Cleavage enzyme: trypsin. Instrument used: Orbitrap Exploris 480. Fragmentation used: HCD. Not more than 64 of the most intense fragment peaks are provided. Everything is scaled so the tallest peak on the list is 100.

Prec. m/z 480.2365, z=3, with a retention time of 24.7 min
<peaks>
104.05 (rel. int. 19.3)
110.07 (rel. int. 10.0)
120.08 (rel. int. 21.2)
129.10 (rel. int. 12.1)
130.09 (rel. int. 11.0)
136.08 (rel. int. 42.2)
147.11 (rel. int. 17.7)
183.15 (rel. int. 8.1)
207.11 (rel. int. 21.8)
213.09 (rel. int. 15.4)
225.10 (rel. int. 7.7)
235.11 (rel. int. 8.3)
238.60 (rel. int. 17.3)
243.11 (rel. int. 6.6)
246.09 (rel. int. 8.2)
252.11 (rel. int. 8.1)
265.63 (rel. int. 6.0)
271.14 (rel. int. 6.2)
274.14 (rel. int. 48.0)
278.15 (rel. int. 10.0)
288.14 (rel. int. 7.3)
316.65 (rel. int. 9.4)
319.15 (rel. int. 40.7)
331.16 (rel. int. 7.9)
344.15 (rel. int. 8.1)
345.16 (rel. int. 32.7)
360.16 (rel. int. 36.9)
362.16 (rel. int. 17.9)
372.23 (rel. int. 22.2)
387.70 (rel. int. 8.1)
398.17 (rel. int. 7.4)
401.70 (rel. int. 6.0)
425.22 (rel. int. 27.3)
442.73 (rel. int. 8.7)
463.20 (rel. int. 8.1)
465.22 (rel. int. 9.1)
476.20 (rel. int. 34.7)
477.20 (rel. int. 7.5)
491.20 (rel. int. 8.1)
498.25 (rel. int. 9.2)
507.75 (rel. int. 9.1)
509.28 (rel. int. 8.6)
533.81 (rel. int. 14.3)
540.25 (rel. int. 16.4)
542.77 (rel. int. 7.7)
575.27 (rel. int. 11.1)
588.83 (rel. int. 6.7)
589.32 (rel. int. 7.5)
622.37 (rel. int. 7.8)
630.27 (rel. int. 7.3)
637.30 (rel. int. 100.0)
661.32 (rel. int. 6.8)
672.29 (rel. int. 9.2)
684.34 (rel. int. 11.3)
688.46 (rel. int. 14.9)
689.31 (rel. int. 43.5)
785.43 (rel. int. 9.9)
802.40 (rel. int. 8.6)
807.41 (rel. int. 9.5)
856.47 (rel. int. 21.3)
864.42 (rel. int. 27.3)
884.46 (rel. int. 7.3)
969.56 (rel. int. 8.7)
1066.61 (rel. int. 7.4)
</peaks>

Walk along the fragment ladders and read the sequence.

Precursor (3+) at m/z 480.2365: neutral mass 1437.688 Da.

We read the y series from the C-terminus, starting from water plus a proton (19.018):
y1 147.11: +128.09 = K
y2 278.15: +131.04 = M
y3 425.22: +147.07 = F
y4 540.25: +115.03 = D
y5 637.30: +97.05 = P
y7 807.41: +170.11 = maybe A + V, or G + L/I; order not shown
y8 864.42: +57.01 = G
MH+ - last y ion: 574.27 = a stretch that the mass alone does not identify

b series | from N-terminus | start H+ (1.007):
b2 225.10: +224.09 = maybe H + S; order not shown
b3 362.16: +137.06 = H
b4 476.20: +114.04 = N
b5 575.27: +99.07 = V
b 689.31: +114.04 = possibly N, or G + G
b 802.40: +113.09 = L/I

The complement of y 807.41 lies 57.02 from b 689.31: G

The steps fix (224.09 Da)HNVGGLPDFMK, where a mass stands for residues that they leave open. Mass does not tell L from I, so L stands for either.

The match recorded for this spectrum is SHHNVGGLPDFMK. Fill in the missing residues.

224.09 Da is SH, whose residues add up to 224.091.
The peptide's calculated mass is 1437.682 Da.

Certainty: 0.99
Assigned peaks: 637.30 = y_5, 689.31 = b_7, 319.15 = y_5²⁺, 360.16 = int. PDF, 476.20 = b_4, 345.16 = b_7²⁺, 864.42 = y_8, 425.22 = y_3, 120.08 = F immonium, 104.05 = M immonium, 362.16 = b_3, 147.11 = y_1, 238.60 = b_4²⁺, 540.25 = y_4, 213.09 = int. PD, 129.10 = y_1-H2O, 575.27 = b_5, 130.09 = y_1-NH3, 278.15 = y_2, 110.07 = H immonium, 807.41 = y_7, 316.65 = b_6²⁺, 672.29 = b_7-NH3, 802.40 = b_8, 252.11 = int. HN, 491.20 = int. PDFM, 344.15 = b_3-H2O, 225.10 = b_2, 288.14 = b_5²⁺, 661.32 = a_7, 271.14 = int. NVG, 401.70 = b_8²⁺
Probable co-eluting peptide: MNQPLAYIHPGAK, 3+, precursor 480.59. Ions: 246.09 = b_2, 372.23 = y_4, 509.28 = y_5, 622.37 = y_6, 785.43 = y_7, 856.47 = y_8, 969.56 = y_9, 1066.61 = y_10